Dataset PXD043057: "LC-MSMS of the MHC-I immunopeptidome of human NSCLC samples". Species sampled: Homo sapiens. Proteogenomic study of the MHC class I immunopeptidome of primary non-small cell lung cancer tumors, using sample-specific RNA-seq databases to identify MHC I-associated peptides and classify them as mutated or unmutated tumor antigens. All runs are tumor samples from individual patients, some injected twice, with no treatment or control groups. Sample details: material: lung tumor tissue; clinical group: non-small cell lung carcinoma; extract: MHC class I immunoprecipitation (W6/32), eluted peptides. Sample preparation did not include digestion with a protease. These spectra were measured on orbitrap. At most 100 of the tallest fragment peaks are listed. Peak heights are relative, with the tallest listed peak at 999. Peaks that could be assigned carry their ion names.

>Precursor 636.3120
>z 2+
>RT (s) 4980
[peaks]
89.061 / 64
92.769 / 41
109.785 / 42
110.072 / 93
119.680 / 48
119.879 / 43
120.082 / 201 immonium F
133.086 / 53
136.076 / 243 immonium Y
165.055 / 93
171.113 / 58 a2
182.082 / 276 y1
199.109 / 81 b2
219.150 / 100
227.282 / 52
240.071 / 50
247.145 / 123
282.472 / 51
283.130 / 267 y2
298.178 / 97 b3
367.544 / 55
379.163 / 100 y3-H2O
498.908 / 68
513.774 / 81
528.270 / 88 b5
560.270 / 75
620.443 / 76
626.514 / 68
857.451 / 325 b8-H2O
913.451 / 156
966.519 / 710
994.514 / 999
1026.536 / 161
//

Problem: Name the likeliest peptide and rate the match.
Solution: TPVTEFSLNTY, probability 99%

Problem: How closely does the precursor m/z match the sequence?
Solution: The calculated value is m/z 636.3113, and the resulting error is +1.0 ppm.

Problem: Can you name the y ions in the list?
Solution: y1 and y2.